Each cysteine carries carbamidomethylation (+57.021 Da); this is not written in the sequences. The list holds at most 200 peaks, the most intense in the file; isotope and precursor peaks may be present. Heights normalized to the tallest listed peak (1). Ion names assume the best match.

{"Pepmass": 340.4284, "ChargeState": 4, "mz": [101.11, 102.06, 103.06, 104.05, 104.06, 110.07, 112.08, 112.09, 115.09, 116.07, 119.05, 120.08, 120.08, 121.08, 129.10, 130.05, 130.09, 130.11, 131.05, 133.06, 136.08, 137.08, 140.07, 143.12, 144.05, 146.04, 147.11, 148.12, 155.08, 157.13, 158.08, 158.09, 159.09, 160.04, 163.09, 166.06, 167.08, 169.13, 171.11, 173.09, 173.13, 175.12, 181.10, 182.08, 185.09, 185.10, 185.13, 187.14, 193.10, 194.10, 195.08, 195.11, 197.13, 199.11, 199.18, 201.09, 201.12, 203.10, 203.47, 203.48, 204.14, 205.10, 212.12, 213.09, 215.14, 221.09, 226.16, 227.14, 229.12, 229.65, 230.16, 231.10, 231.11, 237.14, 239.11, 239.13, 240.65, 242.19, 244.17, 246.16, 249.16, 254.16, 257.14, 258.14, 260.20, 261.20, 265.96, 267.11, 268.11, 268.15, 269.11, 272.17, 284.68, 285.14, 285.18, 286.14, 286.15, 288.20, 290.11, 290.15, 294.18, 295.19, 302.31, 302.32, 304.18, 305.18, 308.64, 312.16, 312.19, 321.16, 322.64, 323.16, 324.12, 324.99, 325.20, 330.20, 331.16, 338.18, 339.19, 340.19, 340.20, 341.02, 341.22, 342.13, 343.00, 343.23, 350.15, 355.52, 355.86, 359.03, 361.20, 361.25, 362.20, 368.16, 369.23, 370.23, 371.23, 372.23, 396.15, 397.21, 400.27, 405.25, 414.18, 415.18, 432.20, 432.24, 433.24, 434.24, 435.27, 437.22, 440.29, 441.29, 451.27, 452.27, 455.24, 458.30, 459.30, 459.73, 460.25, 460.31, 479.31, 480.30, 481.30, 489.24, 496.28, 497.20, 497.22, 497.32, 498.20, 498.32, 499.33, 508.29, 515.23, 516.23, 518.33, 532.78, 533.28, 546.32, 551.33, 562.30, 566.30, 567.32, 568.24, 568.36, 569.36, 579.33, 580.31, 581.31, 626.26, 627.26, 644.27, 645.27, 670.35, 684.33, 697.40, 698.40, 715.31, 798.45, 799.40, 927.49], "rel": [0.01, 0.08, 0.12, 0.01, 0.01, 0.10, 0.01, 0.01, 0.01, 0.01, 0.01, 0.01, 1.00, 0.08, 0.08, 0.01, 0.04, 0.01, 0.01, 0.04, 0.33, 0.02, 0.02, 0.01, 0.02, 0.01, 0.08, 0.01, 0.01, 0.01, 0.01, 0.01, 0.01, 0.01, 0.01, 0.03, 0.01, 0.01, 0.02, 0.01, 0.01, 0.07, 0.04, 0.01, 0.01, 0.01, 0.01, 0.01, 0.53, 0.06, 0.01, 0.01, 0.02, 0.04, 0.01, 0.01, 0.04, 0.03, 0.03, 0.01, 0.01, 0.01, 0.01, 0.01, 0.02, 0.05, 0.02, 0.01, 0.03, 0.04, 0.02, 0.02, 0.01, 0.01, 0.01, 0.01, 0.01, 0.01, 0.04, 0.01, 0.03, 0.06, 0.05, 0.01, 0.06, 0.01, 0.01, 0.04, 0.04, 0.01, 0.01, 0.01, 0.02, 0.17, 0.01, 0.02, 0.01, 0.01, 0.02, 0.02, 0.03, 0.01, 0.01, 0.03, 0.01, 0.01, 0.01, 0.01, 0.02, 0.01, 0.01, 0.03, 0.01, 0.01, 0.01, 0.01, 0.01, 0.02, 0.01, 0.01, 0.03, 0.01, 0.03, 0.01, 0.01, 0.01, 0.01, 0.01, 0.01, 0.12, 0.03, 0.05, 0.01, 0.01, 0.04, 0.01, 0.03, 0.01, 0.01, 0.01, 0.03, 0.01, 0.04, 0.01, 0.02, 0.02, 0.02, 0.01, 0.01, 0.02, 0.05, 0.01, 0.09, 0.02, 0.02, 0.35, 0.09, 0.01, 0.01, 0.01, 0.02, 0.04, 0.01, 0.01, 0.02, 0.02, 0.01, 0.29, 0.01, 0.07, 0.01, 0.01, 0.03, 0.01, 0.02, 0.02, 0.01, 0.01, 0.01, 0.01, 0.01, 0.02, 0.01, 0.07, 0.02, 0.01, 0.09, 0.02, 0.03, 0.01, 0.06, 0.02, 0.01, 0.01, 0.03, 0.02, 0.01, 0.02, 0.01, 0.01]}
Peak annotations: 101.11 immonium K; 102.06 immonium E; 110.07 immonium H; 112.09 immonium R-NH3; 120.08 immonium F; 121.08 immonium F M+1; 129.10 y1-H2O; 130.09 y1-NH3; 130.11 y1-H2O M+1; 147.11 y1; 148.12 y1 M+1; 226.16 y2-H2O; 227.14 y2-NH3; 240.65 y4-NH3 2+; 244.17 y2; 249.16 y4 2+; 284.68 y5 2+; 285.18 y5 2+ M+1; 325.20 internal-APR; 350.15 internal-HET-H2O; 355.52 y9 3+; 355.86 y9 3+ M+1; 368.16 internal-HET; 400.27 y3; 414.18 internal-FHE; 415.18 internal-FHE M+1; 432.20 b3; 455.24 y8-H2O 2+; 479.31 y4-H2O; 480.30 y4-NH3; 481.30 y4-NH3 M+1; 497.20 internal-HETE; 497.32 y4; 498.20 internal-HETE M+1; 498.32 y4 M+1; 499.33 y4 M+2; 515.23 internal-FHET; 516.23 internal-FHET M+1; 532.78 y9 2+; 533.28 y9 2+ M+1; 551.33 y5-NH3; 568.36 y5; 569.36 y5 M+1; 697.40 y6; 698.40 y6 M+1; 798.45 y7; 927.49 y8
Sequences that fit: {"FFHETEAPRPK": "99%"}
PTMs: none; Chemical formula: C63H91N17O17; Calculated mass: 1357.6779 Da; Precursor mass error: +4.9 ppm; Bonds covered: 9 of 10; Organism: Bos taurus; Measured neutral mass: 1357.684 Da; Order not shown by the fragments: none

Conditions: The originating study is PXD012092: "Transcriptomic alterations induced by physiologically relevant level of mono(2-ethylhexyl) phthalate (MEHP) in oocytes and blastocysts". Organism: Bos taurus. Proteolytic enzyme: trypsin. Instrument: Q Exactive.